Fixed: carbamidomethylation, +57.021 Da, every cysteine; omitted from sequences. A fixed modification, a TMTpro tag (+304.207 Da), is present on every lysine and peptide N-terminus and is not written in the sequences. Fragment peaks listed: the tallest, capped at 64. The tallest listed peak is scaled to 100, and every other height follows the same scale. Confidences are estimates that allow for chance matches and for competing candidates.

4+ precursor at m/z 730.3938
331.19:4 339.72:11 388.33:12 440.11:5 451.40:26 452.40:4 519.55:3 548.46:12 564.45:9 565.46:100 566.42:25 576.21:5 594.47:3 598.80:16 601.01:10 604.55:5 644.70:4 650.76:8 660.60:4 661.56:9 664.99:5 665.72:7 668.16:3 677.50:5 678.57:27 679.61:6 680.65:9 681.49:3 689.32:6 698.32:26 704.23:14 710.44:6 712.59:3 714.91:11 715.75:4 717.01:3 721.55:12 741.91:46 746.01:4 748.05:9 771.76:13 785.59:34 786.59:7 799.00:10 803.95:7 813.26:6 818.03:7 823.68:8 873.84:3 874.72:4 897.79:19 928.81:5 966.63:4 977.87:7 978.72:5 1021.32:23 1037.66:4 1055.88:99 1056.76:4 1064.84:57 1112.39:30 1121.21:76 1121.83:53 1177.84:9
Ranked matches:
- LVVEEYYEVLDHCSSILNK (0.99)
PTMs: only the fixed ones
Formula: C119[13C]14H210N26[15N]4O40S
Bond coverage: 11 of 18
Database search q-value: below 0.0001
Protein: AH receptor-interacting protein (AIP, O00170)
Organism: Homo sapiens
Residues whose order the peaks leave open: L1-E5, E8-V9, D11-H12, C13-S14
Peak annotations: {"339.72": "y(3)++", "451.40": "y(1)+", "452.40": "y(1)+ isotope", "548.46": "y(2)-NH3+", "565.46": "y(2)+", "566.42": "y(2)+ isotope", "601.01": "b(7)++", "660.60": "y(3)-H2O+", "661.56": "y(3)-NH3+", "678.57": "y(3)+", "679.61": "y(3)+ isotope", "680.65": "y(9)-H2O++", "714.91": "b(9)++", "746.01": "y(10)++", "771.76": "b(10)++", "874.72": "b(5)+", "897.79": "b(12)++", "1021.32": "b(14)++", "1037.66": "b(6)+", "1055.88": "b(15)-H2O++", "1064.84": "b(15)++", "1112.39": "b(16)-H2O++", "1121.21": "b(16)++", "1177.84": "b(17)++"}

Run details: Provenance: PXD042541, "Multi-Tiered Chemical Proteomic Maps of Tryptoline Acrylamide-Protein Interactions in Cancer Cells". Organism of origin: Homo sapiens. Experimental condition: strain: Ramos; material: cells. The proteins were cleaved with trypsin. The spectra were recorded with CID fragmentation. MS2 resolution: low (0.5 m/z tolerance).